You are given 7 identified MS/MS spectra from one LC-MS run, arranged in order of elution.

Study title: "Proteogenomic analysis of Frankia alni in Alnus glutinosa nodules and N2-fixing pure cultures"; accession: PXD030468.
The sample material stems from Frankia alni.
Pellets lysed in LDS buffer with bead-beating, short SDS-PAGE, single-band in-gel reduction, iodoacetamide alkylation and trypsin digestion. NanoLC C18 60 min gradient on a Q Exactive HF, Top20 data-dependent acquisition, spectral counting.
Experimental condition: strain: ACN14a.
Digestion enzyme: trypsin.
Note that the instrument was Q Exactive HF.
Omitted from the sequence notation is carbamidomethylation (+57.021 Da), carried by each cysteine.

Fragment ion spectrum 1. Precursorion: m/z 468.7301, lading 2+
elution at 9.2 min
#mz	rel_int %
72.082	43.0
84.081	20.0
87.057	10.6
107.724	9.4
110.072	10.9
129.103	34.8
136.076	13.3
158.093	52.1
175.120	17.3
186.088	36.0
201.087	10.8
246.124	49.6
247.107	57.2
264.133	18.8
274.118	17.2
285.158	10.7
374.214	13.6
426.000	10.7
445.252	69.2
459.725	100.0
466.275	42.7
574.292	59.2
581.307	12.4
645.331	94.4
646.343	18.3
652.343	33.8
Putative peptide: QYAEAQAR
How sure: 0.99
Mods: none
Bond coverage: 5 of 7
Residues whose order the peaks leave open: Q1-Y2, Q6-A7
Fragment matches: 459.725 p-H2O(2+), 645.331 y6, 445.252 y4, 574.292 y5, 158.093 y1-NH3, 264.133 a2, 175.120 y1, 274.118 b2-H2O, 374.214 y3, 136.076 imm Y, 201.087 int AE

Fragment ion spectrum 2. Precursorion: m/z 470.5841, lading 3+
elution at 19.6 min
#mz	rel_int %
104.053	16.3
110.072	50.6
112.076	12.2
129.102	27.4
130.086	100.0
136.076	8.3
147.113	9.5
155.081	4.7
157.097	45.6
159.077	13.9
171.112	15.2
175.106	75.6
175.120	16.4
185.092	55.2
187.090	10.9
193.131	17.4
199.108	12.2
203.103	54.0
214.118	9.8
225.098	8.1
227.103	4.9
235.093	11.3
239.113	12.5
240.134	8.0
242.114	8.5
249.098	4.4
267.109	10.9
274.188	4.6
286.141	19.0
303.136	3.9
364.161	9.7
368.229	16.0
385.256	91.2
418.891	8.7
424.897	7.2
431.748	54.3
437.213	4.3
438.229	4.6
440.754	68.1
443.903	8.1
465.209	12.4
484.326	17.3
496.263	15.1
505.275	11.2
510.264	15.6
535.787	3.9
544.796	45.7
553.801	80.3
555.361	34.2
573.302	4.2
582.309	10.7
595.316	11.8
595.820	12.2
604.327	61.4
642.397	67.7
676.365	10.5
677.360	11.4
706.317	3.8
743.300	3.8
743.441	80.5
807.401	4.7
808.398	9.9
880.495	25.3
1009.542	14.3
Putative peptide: TTTPEHTSAVPLR
How sure: 0.99
Mods: none
Bond coverage: 10 of 12
Residues whose order the peaks leave open: P11-L12
Fragment matches: 385.256 y3, 743.441 y7, 553.801 y10(2+), 175.106 a2, 440.754 y8(2+), 642.397 y6, 604.327 y11(2+), 185.092 b2-H2O, 431.748 y8-H2O(2+), 203.103 b2, 110.072 imm H, 544.796 y10-H2O(2+), 555.361 y5, 880.495 y8, 286.141 b3-H2O, 193.131 y3(2+), 484.326 y4, 175.120 y1, 368.229 y3-NH3, 171.112 int AV, 1009.542 y9, 159.077 int SA, 239.113 int HT, 465.209 int TPEH, 595.820 y11-H2O(2+)+i, 199.108 int TP, 595.316 y11-H2O(2+), 505.275 y9(2+), 267.109 int EH, 364.161 int PEH, 227.103 int PE, 249.098 int EH-H2O

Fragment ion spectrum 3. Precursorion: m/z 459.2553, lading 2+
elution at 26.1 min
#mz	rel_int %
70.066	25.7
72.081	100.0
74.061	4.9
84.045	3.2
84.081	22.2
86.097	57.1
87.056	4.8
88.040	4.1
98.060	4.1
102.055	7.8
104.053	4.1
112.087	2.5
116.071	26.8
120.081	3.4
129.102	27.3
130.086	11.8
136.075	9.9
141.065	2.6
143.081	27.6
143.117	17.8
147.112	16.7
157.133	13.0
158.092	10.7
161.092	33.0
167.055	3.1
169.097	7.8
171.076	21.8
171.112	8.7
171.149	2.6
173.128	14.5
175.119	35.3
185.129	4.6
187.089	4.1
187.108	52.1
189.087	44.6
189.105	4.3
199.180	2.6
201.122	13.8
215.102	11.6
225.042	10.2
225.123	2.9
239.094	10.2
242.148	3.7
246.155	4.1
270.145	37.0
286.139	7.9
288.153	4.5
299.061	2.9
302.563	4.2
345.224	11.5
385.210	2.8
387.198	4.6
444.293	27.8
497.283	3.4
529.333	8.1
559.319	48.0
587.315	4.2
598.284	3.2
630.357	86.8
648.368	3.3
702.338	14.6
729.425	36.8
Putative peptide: STVADVVAR
How sure: 0.99
Mods: none
Bond coverage: 7 of 8
Residues whose order the peaks leave open: S1-T2
Fragment matches: 72.081 imm V, 630.357 y6, 187.108 int DV-CO, 559.319 y5, 189.087 b2, 270.145 b3-H2O, 729.425 y7, 175.119 y1, 161.092 a2, 444.293 y4, 171.076 b2-H2O, 143.117 int VA-CO, 173.128 int TV-CO, 201.122 int TV, 215.102 int DV, 345.224 y3, 158.092 y1-NH3, 171.112 int VA, 286.139 int VAD, 74.061 imm T, 288.153 b3, 246.155 y2, 88.040 imm D, 385.210 int VADV, 112.087 imm R-NH3

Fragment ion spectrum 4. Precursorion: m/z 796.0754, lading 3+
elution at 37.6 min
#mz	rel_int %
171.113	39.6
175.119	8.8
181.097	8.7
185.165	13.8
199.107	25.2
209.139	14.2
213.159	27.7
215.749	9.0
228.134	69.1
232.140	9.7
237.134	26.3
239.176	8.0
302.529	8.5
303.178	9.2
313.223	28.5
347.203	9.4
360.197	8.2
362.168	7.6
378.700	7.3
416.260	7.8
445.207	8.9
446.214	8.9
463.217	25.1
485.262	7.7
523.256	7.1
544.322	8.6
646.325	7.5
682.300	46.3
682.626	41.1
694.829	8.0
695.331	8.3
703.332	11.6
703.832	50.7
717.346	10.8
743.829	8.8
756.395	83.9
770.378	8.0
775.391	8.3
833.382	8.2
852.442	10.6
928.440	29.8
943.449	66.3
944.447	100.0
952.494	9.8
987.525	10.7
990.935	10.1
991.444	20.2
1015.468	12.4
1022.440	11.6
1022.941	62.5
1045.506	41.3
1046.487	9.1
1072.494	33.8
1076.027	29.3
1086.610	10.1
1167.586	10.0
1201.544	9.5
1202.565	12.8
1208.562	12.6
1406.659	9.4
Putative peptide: IVVTKDETTVVEGSGDPDQIAGR
How sure: 0.99
Mods: none
Bond coverage: 13 of 22
Residues whose order the peaks leave open: I1-V2, V3-T9, G15-D16, P17-D18
Fragment matches: 756.395 y7, 1072.494 y11, 928.440 y9, 213.159 b2, 185.165 a2, 1015.468 y10, 987.525 b9, 1086.610 b10, 232.140 y2, 1201.544 y12, 303.178 y3, 175.119 y1, 544.322 y5, 416.260 y4, 485.262 b9-H2O(2+), 378.700 y7(2+)

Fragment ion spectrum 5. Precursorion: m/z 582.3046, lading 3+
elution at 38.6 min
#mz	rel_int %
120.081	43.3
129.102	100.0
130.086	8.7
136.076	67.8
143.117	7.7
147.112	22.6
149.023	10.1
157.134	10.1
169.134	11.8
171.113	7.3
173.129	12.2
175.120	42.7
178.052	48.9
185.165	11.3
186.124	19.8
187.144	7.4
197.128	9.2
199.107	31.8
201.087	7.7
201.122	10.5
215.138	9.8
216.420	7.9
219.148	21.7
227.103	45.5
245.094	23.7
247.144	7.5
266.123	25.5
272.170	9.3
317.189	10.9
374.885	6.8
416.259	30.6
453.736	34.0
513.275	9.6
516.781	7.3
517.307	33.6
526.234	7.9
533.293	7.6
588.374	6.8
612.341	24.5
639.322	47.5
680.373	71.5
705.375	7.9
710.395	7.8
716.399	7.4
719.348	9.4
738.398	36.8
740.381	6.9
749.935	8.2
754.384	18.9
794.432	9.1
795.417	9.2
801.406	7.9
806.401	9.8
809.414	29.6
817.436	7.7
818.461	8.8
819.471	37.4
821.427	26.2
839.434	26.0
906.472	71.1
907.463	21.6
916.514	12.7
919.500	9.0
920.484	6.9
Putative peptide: GAHPYLVTPEYTVAAR
How sure: 0.99
Mods: none
Bond coverage: 11 of 15
Residues whose order the peaks leave open: G1-H3, P4-Y5
Fragment matches: 680.373 y6, 906.472 y8, 136.076 imm Y, 639.322 b6, 227.103 int PE, 175.120 y1, 738.398 b7, 453.736 y8(2+), 517.307 y5, 199.107 int TP, 416.259 y4, 809.414 y7, 821.427 b8-H2O, 839.434 b8, 266.123 b3, 173.129 int VT-CO, 317.189 y3, 201.122 int VT, 526.234 b5, 710.395 a7, 143.117 int VA-CO, 171.113 int VA, 740.381 y13(2+)

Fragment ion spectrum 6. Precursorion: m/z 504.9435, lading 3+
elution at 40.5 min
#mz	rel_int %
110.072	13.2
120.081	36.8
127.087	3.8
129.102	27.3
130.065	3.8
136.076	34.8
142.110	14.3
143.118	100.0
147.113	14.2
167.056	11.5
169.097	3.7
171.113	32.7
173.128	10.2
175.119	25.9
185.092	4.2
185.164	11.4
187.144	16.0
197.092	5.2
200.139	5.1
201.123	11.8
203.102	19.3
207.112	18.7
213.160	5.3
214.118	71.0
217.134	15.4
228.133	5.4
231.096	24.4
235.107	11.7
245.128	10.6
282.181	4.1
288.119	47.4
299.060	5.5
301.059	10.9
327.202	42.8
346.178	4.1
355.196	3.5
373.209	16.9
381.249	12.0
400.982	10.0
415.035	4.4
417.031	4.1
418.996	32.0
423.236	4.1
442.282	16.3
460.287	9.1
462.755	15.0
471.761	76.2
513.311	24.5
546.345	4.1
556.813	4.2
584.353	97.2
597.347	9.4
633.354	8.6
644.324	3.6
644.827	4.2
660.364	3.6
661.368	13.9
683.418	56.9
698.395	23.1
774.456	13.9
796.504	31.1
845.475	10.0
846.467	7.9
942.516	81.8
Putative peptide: AVTEGIPFTHTALR
How sure: 0.99
Mods: none
Bond coverage: 8 of 13
Residues whose order the peaks leave open: A1-V2, T3-E4, G5-I6, T11-L13
Fragment matches: 143.118 a2, 942.516 y8, 471.761 y8(2+), 288.119 int TEG, 120.081 imm F, 171.113 b2, 175.119 y1, 698.395 y6, 442.282 y4-H2O, 462.755 y8-H2O(2+), 110.072 imm H, 597.347 y5, 460.287 y4, 556.813 y10(2+), 423.236 y7(2+), 346.178 int PFT
Probable second peptide in the scan: VNLVAAGPLR (2+), giving 214.118 b2, 327.202 b3, 513.311 y5, 584.353 y6, 683.418 y7, 796.504 y8

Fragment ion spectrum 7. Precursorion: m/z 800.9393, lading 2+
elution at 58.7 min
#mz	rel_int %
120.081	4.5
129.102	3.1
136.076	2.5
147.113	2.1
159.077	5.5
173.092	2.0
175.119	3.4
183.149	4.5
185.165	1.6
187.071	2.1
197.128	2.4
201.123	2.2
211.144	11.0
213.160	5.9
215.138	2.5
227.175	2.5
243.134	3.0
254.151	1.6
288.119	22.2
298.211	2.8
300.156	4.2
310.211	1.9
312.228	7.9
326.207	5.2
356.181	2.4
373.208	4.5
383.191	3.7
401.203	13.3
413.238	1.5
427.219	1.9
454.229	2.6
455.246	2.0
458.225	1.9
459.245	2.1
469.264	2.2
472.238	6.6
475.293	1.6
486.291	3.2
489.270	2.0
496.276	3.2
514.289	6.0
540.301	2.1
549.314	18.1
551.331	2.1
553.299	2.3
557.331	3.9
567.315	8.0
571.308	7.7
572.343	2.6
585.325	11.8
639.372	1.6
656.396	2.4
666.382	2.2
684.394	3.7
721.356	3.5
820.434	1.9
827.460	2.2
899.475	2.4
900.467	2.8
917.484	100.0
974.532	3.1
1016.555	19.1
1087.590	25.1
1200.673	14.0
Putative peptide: TGEILAVPVGDGFLGR
How sure: 0.99
Mods: none
Bond coverage: 9 of 15
Residues whose order the peaks leave open: T1-G2, V9-D11, G12-G15
Fragment matches: 917.484 y9, 1087.590 y11, 288.119 b3, 1016.555 y10, 549.314 y5, 1200.673 y12, 401.203 b4, 585.325 b6, 567.315 b6-H2O, 514.289 b5, 159.077 b2, 373.208 a4, 120.081 imm F, 300.156 int GEI, 557.331 a6, 383.191 b4-H2O, 684.394 b7, 175.119 y1, 496.276 b5-H2O, 486.291 a5, 243.134 int EI, 298.211 int ILA, 215.138 int EI-CO, 227.175 int IL, 899.475 y9-H2O, 656.396 a7, 197.128 int VP, 666.382 b7-H2O, 459.245 y9(2+), 187.071 int GE, 820.434 y8, 254.151 int PVG, 413.238 int GEIL